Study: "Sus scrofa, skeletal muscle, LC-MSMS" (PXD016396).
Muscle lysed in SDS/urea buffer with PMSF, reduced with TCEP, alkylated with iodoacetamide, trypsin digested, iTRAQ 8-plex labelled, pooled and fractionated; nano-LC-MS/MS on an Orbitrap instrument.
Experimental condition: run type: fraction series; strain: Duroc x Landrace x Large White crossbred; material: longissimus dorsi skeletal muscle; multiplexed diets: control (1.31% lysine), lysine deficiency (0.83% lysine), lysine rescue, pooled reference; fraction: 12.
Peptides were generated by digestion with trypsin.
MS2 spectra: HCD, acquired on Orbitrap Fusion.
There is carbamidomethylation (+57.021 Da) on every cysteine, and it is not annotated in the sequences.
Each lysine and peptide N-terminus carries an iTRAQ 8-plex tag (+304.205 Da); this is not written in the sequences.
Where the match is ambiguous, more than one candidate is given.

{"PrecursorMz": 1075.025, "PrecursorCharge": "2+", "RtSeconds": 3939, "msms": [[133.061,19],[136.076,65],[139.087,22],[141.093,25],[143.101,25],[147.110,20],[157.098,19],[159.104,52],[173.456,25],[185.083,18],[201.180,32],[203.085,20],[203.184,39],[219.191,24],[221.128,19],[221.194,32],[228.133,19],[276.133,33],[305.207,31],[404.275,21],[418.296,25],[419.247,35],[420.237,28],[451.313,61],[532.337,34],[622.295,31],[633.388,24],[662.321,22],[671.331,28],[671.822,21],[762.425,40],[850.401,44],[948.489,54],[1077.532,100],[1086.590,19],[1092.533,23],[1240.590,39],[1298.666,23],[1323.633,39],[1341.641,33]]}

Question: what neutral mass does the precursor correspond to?
The expression (m/z − 1.00728) × 2 evaluates to 2148.035 Da.

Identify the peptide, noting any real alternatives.
NLTEGEEYTFQVMAVN [99%]

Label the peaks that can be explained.
ion	m/z
y1	133.061
b2	532.337
b3	633.388
b4	762.425
b6	948.489
b7	1077.532
b8	1240.590
b9	1341.641
b9-H2O	1323.633
Y immonium	136.076

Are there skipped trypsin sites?
None present.